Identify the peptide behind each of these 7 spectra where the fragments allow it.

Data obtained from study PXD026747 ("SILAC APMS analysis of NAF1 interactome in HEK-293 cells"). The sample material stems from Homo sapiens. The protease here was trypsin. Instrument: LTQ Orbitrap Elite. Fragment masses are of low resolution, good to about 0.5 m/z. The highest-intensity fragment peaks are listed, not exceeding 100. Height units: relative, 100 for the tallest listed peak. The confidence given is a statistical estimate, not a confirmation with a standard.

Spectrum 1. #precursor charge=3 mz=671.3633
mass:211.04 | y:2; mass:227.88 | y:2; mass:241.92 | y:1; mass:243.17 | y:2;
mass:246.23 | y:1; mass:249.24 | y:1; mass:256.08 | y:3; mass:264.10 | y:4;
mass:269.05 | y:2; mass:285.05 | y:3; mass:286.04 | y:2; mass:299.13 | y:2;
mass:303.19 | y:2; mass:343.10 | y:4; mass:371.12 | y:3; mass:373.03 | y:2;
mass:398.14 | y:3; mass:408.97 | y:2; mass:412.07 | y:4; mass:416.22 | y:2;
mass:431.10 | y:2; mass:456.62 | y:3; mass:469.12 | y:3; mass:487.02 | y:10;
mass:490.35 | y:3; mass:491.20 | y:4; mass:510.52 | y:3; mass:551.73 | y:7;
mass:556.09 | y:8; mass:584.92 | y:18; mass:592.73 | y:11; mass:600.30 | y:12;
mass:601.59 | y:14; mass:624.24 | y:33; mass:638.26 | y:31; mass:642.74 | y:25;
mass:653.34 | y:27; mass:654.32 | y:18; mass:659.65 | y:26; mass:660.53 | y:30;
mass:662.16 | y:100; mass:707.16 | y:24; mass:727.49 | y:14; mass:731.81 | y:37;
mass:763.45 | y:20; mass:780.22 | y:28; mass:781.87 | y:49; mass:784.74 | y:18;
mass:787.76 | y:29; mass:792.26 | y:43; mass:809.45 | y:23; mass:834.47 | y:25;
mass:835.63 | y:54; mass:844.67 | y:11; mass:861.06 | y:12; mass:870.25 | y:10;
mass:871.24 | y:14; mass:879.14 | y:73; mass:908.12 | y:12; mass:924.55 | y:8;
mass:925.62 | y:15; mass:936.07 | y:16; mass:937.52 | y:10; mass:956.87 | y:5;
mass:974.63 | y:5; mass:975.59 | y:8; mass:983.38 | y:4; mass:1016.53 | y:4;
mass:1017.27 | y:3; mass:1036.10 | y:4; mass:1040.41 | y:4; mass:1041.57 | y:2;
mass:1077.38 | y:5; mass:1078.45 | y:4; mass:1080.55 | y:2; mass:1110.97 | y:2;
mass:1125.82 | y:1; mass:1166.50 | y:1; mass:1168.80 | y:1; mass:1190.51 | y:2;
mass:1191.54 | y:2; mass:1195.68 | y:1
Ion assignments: 584.92 = y_10++, 642.74 = y_11++, 707.16 = y_12++, 763.45 = y_13++, 792.26 = y_14++, 835.63 = y_15++, 879.14 = y_16++, 624.24 = y_17+++, 256.08 = b_3, 343.10 = b_4, 600.30 = b_7, 1040.41 = b_11, 487.02 = y_8++ or b_6, 1041.57 = b_11 isotope
First choice: AAISSGIEDPVPTLHLTER[Label:13C(6)]
Estimated confidence: strong, 90%
Modifications: a heavy SILAC label on R19; Theoretical neutral mass: 2011.0681 Da; Error: -0.0 ppm; Backbone bonds with an ion: 9 of 18; From protein: CCR4-NOT transcription complex subunit 3 (CNOT3, O75175); Position in protein: 550-568; Protein's organism: Homo sapiens

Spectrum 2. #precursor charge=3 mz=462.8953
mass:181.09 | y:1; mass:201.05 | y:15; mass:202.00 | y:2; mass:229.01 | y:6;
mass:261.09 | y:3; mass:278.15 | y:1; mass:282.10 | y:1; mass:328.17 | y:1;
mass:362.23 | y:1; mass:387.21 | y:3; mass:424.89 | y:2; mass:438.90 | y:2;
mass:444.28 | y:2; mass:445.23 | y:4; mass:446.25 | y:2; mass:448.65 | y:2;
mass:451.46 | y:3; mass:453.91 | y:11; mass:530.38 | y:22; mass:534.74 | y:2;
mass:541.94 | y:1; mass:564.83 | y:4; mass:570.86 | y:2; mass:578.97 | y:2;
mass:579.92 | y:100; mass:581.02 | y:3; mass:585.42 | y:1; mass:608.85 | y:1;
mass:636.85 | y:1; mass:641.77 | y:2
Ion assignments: 530.38 = y_8++, 579.92 = y_9++, 229.01 = b_2, 570.86 = y_9-H2O++, 201.05 = a_2
First choice: DIVNMLMHHDR[Label:13C(6)]
Estimated confidence: moderate, 65%

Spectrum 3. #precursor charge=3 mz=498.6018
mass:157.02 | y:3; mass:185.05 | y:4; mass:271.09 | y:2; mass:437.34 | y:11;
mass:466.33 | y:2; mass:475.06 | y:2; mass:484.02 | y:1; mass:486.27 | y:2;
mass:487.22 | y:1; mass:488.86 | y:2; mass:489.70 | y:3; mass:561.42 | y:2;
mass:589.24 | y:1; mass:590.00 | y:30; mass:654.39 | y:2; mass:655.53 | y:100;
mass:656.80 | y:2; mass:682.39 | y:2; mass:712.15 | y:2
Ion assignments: 561.42 = y_9++, 590.00 = y_10++, 655.53 = y_11++, 437.34 = y_11+++, 185.05 = b_2, 157.02 = a_2
First choice: ALMGLYHGQVLC[Carbamidomethyl]K[Label:2H(4)]
Estimated confidence: strong, 90%
Modifications: carbamidomethylation on C12 and a SILAC label on K13; Theoretical neutral mass: 1492.7832 Da; Error: +0.2 ppm; Backbone bonds with an ion: 3 of 12; From protein: Trifunctional enzyme subunit alpha, mitochondrial (HADHA, P40939); Position in protein: 338-350; Protein's organism: Homo sapiens

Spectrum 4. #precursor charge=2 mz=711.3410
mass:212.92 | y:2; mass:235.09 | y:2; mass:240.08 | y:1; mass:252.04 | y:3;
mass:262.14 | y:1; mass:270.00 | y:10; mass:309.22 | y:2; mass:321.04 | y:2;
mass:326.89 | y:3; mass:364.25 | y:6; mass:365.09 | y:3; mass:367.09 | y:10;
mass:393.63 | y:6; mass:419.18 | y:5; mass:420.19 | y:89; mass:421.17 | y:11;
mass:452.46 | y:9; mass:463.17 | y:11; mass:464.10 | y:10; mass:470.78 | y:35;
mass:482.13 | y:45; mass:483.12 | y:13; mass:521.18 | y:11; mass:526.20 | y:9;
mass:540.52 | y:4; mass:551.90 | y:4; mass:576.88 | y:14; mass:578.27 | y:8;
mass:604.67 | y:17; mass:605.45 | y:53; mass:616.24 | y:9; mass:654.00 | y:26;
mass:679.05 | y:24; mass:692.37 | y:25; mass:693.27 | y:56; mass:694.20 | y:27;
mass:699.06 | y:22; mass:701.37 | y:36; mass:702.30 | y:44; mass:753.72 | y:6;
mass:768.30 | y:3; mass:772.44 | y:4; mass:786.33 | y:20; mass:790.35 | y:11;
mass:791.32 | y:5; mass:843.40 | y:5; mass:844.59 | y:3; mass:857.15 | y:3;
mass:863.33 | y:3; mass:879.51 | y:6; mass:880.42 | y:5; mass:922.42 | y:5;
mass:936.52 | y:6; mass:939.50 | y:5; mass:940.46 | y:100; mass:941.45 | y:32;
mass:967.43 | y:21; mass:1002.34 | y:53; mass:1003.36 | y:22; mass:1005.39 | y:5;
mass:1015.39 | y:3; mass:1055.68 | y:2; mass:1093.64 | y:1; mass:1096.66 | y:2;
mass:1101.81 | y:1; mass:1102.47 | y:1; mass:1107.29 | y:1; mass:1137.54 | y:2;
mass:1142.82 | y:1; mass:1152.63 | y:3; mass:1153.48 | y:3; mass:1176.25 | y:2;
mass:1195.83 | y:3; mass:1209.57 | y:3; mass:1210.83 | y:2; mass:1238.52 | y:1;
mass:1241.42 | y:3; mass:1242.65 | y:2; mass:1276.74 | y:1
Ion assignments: 420.19 = y_4, 786.33 = y_8, 393.63 = y_8++, 843.40 = y_9, 940.46 = y_10, 470.78 = y_10++, 576.88 = y_12++, 1209.57 = y_13, 605.45 = y_13++, 654.00 = y_14++, 270.00 = b_3, 367.09 = b_4, 482.13 = b_5, 790.35 = b_9, 1002.34 = b_11, 1241.42 = b_14, 768.30 = y_8-H2O, 922.42 = y_10-H2O, 702.30 = precursor-H2O++, 421.17 = y_4 isotope, 483.12 = b_5 isotope, 791.32 = b_9 isotope, 844.59 = y_9 isotope, 941.45 = y_10 isotope, 1003.36 = b_11 isotope
First choice: DPGPDPGPGPDPAAR[Label:13C(6)]
Estimated confidence: very strong, 99%
Modifications: a heavy SILAC label on R15; Theoretical neutral mass: 1420.6678 Da; Error: -0.3 ppm; Backbone bonds with an ion: 10 of 14; From protein: E3 ubiquitin-protein ligase TRIM65 (TRIM65, Q6PJ69); Position in protein: 80-94; Protein's organism: Homo sapiens

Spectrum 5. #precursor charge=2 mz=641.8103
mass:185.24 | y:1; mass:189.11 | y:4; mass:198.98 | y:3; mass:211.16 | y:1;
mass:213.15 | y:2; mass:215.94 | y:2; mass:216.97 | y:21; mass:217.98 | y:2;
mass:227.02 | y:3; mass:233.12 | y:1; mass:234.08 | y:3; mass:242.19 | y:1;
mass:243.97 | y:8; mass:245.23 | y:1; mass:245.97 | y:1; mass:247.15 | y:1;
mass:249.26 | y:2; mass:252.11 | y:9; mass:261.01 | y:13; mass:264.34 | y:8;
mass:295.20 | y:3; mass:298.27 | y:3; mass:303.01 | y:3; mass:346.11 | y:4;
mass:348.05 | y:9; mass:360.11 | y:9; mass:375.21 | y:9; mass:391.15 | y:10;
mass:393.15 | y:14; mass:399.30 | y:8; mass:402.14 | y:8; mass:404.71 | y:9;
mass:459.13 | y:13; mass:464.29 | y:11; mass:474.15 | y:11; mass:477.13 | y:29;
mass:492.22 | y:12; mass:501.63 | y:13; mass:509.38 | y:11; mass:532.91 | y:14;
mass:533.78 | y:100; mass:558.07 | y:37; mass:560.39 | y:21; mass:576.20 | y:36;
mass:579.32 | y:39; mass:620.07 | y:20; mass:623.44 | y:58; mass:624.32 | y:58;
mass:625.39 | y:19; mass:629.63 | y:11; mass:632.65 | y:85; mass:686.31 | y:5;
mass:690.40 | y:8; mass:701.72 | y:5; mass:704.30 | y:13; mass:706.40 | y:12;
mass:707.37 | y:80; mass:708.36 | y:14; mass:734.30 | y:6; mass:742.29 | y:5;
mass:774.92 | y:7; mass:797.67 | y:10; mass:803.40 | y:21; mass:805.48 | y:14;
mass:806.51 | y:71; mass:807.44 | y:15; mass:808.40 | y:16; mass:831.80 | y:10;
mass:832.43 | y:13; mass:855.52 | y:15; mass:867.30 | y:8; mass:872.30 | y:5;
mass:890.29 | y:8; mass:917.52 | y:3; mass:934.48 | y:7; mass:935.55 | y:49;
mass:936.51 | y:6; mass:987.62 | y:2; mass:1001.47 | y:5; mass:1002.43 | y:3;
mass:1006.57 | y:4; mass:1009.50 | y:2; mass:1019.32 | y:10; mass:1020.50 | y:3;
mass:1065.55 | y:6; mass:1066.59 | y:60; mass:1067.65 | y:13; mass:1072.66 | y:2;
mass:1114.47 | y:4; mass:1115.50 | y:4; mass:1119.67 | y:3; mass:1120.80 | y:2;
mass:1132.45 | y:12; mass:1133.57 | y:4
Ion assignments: 264.34 = y_2, 393.15 = y_3, 464.29 = y_4, 579.32 = y_5, 707.37 = y_6, 806.51 = y_7, 935.55 = y_8, 1066.59 = y_9, 533.78 = y_9++, 216.97 = b_2, 348.05 = b_3, 477.13 = b_4, 576.20 = b_5, 704.30 = b_6, 890.29 = b_8, 1019.32 = b_9, 1132.45 = b_10, 375.21 = y_3-H2O, 690.40 = y_6-NH3, 917.52 = y_8-H2O, 198.98 = b_2-H2O, 459.13 = b_4-H2O, 686.31 = b_6-H2O, 872.30 = b_8-H2O, 1001.47 = b_9-H2O, 1114.47 = b_10-H2O, 1115.50 = b_10-NH3, 189.11 = a_2, 632.65 = precursor-H2O++, 708.36 = y_6 isotope, 807.44 = y_7 isotope, 936.51 = y_8 isotope, 1020.50 = b_9 isotope, 1067.65 = y_9 isotope, 1133.57 = b_10 isotope
First choice: SEMEVQDAELK[Label:2H(4)]
Estimated confidence: very strong, 99%
Modifications: a SILAC label on K11; Theoretical neutral mass: 1281.6060 Da; Error: +0.0 ppm; Backbone bonds with an ion: 9 of 10; From protein: Proliferation-associated protein 2G4 (PA2G4, Q9UQ80); Position in protein: 345-355; Protein's organism: Homo sapiens

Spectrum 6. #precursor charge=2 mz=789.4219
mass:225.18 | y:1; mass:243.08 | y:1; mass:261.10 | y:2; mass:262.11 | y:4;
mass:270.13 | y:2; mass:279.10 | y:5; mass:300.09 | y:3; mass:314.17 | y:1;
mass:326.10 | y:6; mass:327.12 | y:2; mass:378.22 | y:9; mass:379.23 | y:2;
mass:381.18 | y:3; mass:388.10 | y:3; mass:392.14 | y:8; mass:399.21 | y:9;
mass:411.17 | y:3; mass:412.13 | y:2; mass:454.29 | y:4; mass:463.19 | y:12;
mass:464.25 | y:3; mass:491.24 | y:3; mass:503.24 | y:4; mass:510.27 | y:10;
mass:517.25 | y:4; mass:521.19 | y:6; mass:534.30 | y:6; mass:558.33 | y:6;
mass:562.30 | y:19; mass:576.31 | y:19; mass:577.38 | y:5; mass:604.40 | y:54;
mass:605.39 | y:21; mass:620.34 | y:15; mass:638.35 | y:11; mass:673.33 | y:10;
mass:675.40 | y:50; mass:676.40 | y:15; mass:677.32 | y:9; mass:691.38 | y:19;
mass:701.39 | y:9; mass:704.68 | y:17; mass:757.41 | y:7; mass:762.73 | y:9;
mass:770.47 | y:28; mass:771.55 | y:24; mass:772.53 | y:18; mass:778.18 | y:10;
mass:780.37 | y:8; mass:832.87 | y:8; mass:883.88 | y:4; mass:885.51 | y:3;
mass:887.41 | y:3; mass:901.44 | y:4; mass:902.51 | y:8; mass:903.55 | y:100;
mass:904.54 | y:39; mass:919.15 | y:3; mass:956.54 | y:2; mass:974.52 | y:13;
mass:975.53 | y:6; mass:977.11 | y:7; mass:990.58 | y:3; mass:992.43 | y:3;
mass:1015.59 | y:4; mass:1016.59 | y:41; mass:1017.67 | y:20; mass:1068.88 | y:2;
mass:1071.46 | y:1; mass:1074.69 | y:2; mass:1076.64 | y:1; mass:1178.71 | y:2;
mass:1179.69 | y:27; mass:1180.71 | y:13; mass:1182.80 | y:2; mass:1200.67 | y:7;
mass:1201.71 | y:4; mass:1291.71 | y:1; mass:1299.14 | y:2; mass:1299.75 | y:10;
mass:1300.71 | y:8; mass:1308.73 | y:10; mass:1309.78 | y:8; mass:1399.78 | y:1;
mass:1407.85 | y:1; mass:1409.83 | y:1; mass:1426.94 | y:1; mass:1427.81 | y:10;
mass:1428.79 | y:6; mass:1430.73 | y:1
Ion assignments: 279.10 = y_2, 378.22 = y_3, 604.40 = y_5, 691.38 = y_6, 903.55 = y_8, 1016.59 = y_9, 1179.69 = y_10, 1308.73 = y_11, 704.68 = y_12++, 270.13 = b_3, 399.21 = b_4, 562.30 = b_5, 675.40 = b_6, 887.41 = b_8, 974.52 = b_9, 1200.67 = b_11, 1299.75 = b_12, 1427.81 = b_13, 262.11 = y_2-NH3, 673.33 = y_6-H2O, 770.47 = y_7-H2O, 885.51 = y_8-H2O, 1291.71 = y_11-NH3, 381.18 = b_4-H2O, 956.54 = b_9-H2O, 534.30 = a_5, 379.23 = y_3 isotope, 605.39 = y_5 isotope, 676.40 = b_6 isotope, 904.54 = y_8 isotope, 975.53 = b_9 isotope, 1017.67 = y_9 isotope, 1180.71 = y_10 isotope, 1201.71 = b_11 isotope, 1300.71 = b_12 isotope, 1309.78 = y_11 isotope, 1428.79 = b_13 isotope
First choice: VAVEYLDPSPEVQK[Label:2H(4)]
Estimated confidence: very strong, 99%
Modifications: a SILAC label on K14; Theoretical neutral mass: 1576.8286 Da; Error: +0.4 ppm; Backbone bonds with an ion: 10 of 13; From protein: Mitotic checkpoint protein BUB3 (BUB3, O43684); Position in protein: 203-216; Protein's organism: Homo sapiens

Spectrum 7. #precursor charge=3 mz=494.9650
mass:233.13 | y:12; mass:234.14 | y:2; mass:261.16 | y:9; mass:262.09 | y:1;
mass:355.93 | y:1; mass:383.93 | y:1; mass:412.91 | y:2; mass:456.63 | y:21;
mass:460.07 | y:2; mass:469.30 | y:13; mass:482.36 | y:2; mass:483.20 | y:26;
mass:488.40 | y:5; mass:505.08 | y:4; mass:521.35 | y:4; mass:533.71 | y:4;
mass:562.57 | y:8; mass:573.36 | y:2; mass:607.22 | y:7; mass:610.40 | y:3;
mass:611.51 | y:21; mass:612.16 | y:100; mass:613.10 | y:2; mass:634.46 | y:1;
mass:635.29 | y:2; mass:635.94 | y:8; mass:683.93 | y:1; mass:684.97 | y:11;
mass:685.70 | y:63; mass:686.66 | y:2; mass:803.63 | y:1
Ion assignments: 521.35 = y_4, 505.08 = y_8++, 562.57 = y_9++, 612.16 = y_10++, 685.70 = y_11++, 261.16 = b_2, 233.13 = a_2
First choice: IFVDIEK[Label:2H(4)]LPWSK[Label:2H(4)]
Estimated confidence: very strong, 99%
Modifications: a SILAC label on K7 and a SILAC label on K12; Theoretical neutral mass: 1481.8734 Da; Error: -0.1 ppm; Backbone bonds with an ion: 5 of 11; From protein: Glycogen phosphorylase, liver form (PYGL, P06737); Position in protein: 353-364; Protein's organism: Homo sapiens